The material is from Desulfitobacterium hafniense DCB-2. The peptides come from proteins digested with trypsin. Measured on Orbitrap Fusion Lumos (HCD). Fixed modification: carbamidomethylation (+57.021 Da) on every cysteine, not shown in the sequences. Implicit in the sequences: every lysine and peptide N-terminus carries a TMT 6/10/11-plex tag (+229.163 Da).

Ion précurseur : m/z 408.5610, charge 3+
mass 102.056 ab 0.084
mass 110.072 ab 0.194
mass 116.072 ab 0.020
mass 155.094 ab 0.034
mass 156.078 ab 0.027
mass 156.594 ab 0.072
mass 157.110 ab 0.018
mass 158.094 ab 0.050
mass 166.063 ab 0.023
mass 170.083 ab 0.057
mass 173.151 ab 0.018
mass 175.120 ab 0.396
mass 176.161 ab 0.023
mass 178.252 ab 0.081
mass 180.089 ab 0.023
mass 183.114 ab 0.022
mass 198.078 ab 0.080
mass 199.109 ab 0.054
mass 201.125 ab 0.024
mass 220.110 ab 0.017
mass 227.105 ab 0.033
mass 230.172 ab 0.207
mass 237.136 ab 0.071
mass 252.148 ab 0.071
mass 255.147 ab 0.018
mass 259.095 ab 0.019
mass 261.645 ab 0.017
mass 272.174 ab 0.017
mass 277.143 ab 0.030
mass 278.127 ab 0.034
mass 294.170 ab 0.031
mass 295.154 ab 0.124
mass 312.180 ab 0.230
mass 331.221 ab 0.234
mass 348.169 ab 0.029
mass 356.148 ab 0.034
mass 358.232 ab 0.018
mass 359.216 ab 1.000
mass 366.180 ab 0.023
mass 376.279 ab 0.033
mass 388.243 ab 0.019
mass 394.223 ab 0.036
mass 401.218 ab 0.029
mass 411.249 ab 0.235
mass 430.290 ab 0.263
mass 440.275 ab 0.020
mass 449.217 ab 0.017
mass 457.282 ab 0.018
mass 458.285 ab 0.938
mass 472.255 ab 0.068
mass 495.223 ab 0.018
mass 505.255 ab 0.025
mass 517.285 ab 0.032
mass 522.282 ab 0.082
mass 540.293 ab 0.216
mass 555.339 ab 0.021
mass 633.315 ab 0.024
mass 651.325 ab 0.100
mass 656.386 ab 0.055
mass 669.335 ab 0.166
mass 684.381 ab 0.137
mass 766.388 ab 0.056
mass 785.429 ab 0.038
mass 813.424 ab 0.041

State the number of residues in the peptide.
It contains 8 residues.

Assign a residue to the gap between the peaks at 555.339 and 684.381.
The spacing of 129.042 matches glutamate (E), whose residue mass is 129.043.

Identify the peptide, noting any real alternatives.
#1 EVPEEVHR (very strong)

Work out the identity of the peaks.
m/z 175.12: y1
m/z 312.18: y2
m/z 156.59: y2^2
m/z 411.25: y3
m/z 540.29: y4
m/z 669.34: y5
m/z 766.39: y6
m/z 359.22: b1
m/z 458.29: b2
m/z 555.34: b3
m/z 684.38: b4
m/z 813.42: b5
m/z 157.11: y1-18
m/z 158.09: y1-17
m/z 294.17: y2-18
m/z 295.15: y2-17
m/z 394.22: y3-17
m/z 522.28: y4-18
m/z 261.65: y4-18^2
m/z 651.33: y5-18
m/z 440.28: b2-18
m/z 331.22: a1
m/z 430.29: a2
m/z 656.39: a4
m/z 785.43: a5
m/z 199.11: internal-PE-28
m/z 227.11: internal-PE
m/z 237.14: internal-VH
m/z 259.10: internal-EE
m/z 348.17: internal-EVH-18
m/z 356.15: internal-PEE
m/z 366.18: internal-EVH
m/z 495.22: internal-EEVH
m/z 102.06: E immonium
m/z 110.07: H immonium
m/z 230.17: whole tag

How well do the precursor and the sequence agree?
We calculate m/z 408.5576, so the error is +8.4 ppm.

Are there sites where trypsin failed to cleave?
No missed cleavages.

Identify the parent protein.
Peptidase C39-like domain-containing protein (Dhaf_4029, B8FT23), residues 115 to 122.

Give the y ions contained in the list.
y1, y2, y3, y4, y5 and y6.